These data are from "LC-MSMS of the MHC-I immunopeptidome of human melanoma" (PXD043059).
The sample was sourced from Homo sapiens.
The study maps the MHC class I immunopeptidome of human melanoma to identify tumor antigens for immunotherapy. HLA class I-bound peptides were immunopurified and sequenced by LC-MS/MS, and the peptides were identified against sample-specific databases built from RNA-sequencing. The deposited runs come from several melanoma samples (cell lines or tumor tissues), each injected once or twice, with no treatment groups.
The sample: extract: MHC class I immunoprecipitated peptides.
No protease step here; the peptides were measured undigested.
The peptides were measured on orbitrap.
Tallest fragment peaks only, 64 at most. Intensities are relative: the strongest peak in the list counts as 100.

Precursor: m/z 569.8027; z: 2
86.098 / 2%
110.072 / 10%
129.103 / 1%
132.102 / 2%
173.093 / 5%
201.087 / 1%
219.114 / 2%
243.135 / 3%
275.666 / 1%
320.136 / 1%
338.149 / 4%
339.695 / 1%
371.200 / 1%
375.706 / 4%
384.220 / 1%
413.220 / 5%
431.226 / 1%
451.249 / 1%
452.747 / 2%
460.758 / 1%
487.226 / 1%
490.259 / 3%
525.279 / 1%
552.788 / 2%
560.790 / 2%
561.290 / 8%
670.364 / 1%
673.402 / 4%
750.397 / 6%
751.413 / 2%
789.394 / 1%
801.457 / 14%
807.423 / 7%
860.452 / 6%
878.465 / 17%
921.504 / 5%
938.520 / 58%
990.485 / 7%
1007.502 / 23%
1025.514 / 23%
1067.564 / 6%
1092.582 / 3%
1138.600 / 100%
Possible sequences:
  AEHQRKQEI: 99%
PTMs: none; Elemental formula: C47H79N17O16; Precursor mass error: +1.6 ppm; Share of listed intensity explained: 84%; Bond coverage: 7 of 8; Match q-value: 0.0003; Protein: Epidermal growth factor receptor kinase substrate 8 (EPS8, Q12929); Location: 464-472; Species: Homo sapiens; Neutral mass: 1137.591 Da
Fragment assignments:
86.098 / 2% [immonium L/I]
110.072 / 10% [immonium H]
129.103 / 1% [unassigned]
132.102 / 2% [y1]
173.093 / 5% [a2]
201.087 / 1% [b2]
219.114 / 2% [unassigned]
243.135 / 3% [y2-H2O]
275.666 / 1% [unassigned]
320.136 / 1% [b3-H2O]
338.149 / 4% [b3]
339.695 / 1% [unassigned]
371.200 / 1% [unassigned]
375.706 / 4% [b6^2]
384.220 / 1% [unassigned]
413.220 / 5% [unassigned]
431.226 / 1% [b7-NH3^2]
451.249 / 1% [unassigned]
452.747 / 2% [unassigned]
460.758 / 1% [y7-H2O^2]
487.226 / 1% [unassigned]
490.259 / 3% [unassigned]
525.279 / 1% [y8-H2O^2]
552.788 / 2% [unassigned]
560.790 / 2% [prec-H2O^2]
561.290 / 8% [prec-NH3^2]
670.364 / 1% [unassigned]
673.402 / 4% [y5]
750.397 / 6% [b6]
751.413 / 2% [unassigned]
789.394 / 1% [unassigned]
801.457 / 14% [y6]
807.423 / 7% [unassigned]
860.452 / 6% [b7-H2O]
878.465 / 17% [b7]
921.504 / 5% [y7-NH3]
938.520 / 58% [y7]
990.485 / 7% [b8-NH3]
1007.502 / 23% [b8]
1025.514 / 23% [unassigned]
1067.564 / 6% [y8]
1092.582 / 3% [unassigned]
1138.600 / 100% [prec]